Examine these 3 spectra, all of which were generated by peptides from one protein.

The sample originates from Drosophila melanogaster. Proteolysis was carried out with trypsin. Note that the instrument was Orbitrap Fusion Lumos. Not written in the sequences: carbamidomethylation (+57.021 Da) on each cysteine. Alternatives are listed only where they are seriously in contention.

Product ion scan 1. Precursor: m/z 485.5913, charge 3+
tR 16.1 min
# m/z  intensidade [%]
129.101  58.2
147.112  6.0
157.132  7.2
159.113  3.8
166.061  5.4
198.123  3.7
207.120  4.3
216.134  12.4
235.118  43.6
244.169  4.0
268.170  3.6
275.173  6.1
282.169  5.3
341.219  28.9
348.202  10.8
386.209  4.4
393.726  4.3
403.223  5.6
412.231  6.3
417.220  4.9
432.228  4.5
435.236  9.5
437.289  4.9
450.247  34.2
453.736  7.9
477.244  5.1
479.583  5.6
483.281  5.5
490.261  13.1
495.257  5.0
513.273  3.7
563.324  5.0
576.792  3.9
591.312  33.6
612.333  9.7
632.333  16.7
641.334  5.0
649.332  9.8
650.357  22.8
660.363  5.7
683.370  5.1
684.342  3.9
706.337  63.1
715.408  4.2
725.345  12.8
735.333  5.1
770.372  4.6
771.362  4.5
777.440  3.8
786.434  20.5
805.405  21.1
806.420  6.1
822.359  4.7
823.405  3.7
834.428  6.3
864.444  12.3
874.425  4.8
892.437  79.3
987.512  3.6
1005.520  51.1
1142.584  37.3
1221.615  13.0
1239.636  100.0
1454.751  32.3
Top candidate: SKPHISVDTSQGAK
Match probability: 99%
Peaks accounted for: y12 = 1239.64 | y9 = 892.44 | y7 = 706.34 | y1-H2O = 129.10 | y10 = 1005.52 | internal PH = 235.12 | y11 = 1142.58 | b4 = 450.25 | y6 = 591.31 | precursor = 1454.75 | b6 = 650.36 | y8 = 805.41 | y5 = 490.26 | y12-H2O = 1221.62 | b2 = 216.13 | b8 = 864.44 | internal PHI = 348.20 | internal PHISVD = 649.33 | internal PHIS = 435.24 | y3 = 275.17 | y1 = 147.11 | y4 = 403.22 | precursor-H2O³⁺ = 479.58 | b5²⁺ = 282.17 | b5 = 563.32 | y9-H2O = 874.43 | b4-H2O = 432.23 | y4-NH3 = 386.21 | b2-H2O = 198.12 | y10-H2O = 987.51

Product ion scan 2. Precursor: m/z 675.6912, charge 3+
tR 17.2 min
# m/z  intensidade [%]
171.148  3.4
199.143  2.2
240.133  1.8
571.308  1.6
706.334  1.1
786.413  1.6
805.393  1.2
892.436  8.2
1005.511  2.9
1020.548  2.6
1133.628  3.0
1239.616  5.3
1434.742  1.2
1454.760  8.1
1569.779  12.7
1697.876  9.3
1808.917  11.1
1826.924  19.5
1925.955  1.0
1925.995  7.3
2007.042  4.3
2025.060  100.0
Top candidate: VVEKN(deam)SKPHISVDTSQGAK
Match probability: 98%
Peaks accounted for: precursor = 2025.06 | y17 = 1826.92 | y15 = 1569.78 | y17-H2O = 1808.92 | y16 = 1697.88 | y9 = 892.44 | y14 = 1454.76 | y18 = 1926.00 | y12 = 1239.62 | a2 = 171.15 | b10 = 1133.63 | y10 = 1005.51 | b9 = 1020.55 | b2 = 199.14 | b5 = 571.31 | b13 = 1434.74 | y8 = 805.39 | y7 = 706.33

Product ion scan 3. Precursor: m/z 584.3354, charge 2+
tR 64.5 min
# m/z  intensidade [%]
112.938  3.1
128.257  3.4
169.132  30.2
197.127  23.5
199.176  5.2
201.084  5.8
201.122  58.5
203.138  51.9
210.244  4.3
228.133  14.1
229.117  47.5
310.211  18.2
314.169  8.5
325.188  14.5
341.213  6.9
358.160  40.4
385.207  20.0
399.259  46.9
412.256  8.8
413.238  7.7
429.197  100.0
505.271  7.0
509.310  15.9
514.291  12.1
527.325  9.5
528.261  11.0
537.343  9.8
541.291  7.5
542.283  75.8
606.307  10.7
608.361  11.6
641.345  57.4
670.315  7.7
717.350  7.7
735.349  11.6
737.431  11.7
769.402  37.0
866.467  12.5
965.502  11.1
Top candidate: DLEAIVQPVIA
Match probability: 99%
Peaks accounted for: b4 = 429.20 | b5 = 542.28 | a2 = 201.12 | b6 = 641.35 | y2 = 203.14 | b2 = 229.12 | y4 = 399.26 | b3 = 358.16 | b7 = 769.40 | internal PV-CO = 169.13 | internal PV = 197.13 | internal PVI = 310.21 | internal VQP = 325.19 | internal VQ = 228.13 | b8 = 866.47 | y5 = 527.33 | internal AIVQ = 412.26 | internal LEA = 314.17 | internal EAIV = 413.24

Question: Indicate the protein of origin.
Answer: Endoplasmic reticulum chaperone BiP (Hsc70-3, P29844).

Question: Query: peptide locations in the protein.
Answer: VVEKNSKPHISVDTSQGAK (120-138), SKPHISVDTSQGAK (125-138), DLEAIVQPVIA (622-632).

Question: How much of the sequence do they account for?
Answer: 30/656 residues (5%).